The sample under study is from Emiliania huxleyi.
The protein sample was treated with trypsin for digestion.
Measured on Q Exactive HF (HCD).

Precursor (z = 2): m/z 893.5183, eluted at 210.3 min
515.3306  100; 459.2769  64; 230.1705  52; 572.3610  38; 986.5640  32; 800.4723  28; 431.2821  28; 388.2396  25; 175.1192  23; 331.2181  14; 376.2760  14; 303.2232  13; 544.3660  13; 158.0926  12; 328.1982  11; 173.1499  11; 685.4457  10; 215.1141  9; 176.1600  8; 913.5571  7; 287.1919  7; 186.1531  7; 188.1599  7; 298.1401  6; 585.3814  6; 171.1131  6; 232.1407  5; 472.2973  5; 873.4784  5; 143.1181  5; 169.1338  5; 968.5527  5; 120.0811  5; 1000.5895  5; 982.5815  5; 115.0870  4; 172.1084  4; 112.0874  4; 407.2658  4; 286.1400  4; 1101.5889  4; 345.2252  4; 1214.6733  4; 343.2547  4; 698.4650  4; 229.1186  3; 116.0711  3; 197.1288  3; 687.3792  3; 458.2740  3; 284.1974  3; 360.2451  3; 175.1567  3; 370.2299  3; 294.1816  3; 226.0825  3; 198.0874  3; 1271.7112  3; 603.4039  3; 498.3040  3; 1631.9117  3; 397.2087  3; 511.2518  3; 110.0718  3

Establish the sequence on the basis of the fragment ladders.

Precursor: m/z 893.5183; charge: 2+; neutral mass: 1785.022 Da.

The y series is read from the C-terminus and starts from water plus a proton (19.018):
y1 175.1192: +156.1014 = R
y2 232.1407: +57.0215 = G
y3 345.2252: +113.0845 = L/I
y5 515.3306: +170.1054 = maybe A + V, or G + L/I; order not shown
y7 687.3792: +172.0486 = maybe D + G; order not shown
y(n) 873.4784: +186.0992 = maybe W, or S + V; order not shown
y(n) 986.5640: +113.0856 = L/I
y(n) 1101.5889: +115.0249 = D
y(n) 1214.6733: +113.0844 = L/I
Subtracting the last y ion from MH+: 571.36 = maybe R + W, after taking off the terminal +229.16; order not shown

Here is the b series, read from the N-terminus and starting from a proton (1.007):
b1 331.2181: +330.2108 = T with the terminal +229.16
b2 388.2396: +57.0215 = G
b3 459.2769: +71.0373 = A
b4 572.3610: +113.0841 = L/I
b5 685.4457: +113.0847 = L/I
b6 800.4723: +115.0266 = D
b7 913.5571: +113.0848 = L/I
b8 1000.5895: +87.0324 = S
b(n) 1271.7112: +271.1217 = maybe D + R; order not shown

Given the precursor mass, the b ion at 1000.5895 and the y ion at 687.3792 break bonds that are 99.07 apart: V

Together the steps give [TMT6plex]-TGALLDLSV<gap 172.0486><gap 170.1054>LGR, with each open stretch written as its mass. Read L as L or I.

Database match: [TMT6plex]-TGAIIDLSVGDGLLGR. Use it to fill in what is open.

172.0486: GD, 172.048 by calculation
170.1054: GL, 170.106 by calculation
Total: 1785.020 Da calculated, 1785.022 Da from the precursor.

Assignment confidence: 99%
Peaks accounted for: R-NH3 immonium at 112.09 | int(GL-CO) at 143.12 | y1-NH3 at 158.09 | int(GL) at 171.11 | y1 at 175.12 | y2-NH3 at 215.11 | int(ID) at 229.12 | intact tag at 230.17 | y2 at 232.14 | int(GLL) at 284.20 | int(DGL) at 286.14 | a1 at 303.22 | y3-NH3 at 328.20 | b1 at 331.22 | y3 at 345.23 | a2 at 360.25 | b2-H2O at 370.23 | b2 at 388.24 | a3 at 431.28 | b3 at 459.28 | y5-NH3 at 498.30 | y5 at 515.33 | a4 at 544.37 | b4 at 572.36 | b5 at 685.45 | y7 at 687.38 | b6 at 800.47 | y9 at 873.48 | b7 at 913.56 | y10-H2O at 968.55 | b8-H2O at 982.58 | y10 at 986.56 | b8 at 1000.59 | y11 at 1101.59 | y12 at 1214.67 | b11 at 1271.71